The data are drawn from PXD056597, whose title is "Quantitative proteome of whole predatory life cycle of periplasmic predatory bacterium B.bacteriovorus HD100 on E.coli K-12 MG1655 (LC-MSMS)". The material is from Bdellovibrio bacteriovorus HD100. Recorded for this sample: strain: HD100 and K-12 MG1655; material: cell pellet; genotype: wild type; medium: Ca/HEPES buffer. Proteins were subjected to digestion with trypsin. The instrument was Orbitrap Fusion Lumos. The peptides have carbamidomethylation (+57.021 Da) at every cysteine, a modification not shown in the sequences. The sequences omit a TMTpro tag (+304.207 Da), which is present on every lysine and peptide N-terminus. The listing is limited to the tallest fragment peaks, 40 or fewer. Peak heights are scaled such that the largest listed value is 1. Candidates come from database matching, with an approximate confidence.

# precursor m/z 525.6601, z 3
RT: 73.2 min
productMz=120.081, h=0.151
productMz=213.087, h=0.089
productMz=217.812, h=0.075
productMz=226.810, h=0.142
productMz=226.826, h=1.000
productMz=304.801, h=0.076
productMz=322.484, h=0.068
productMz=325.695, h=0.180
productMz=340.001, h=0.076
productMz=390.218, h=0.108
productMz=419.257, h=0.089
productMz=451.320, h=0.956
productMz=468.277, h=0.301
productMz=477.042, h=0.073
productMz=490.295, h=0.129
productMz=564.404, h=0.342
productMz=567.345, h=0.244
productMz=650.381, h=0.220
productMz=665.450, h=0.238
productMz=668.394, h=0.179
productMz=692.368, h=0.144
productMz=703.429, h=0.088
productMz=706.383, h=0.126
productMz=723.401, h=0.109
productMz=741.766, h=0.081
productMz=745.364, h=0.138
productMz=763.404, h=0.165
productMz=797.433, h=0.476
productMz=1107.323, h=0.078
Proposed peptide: YVTEITLK (prob. 99%)
PTMs: only the fixed ones
Calculated monoisotopic mass: 1573.9576 Da
Bond coverage: 7 of 7
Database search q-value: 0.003
From protein: Chaperone protein DnaJ (dnaJ, Q6MNG0)
Position in protein: 127-134
Observed mass: 1573.958 Da
Marked peaks:
451.320	y1
468.277	b1
564.404	y2
567.345	b2
650.381	b3-H2O
665.450	y3
668.394	b3
797.433	b4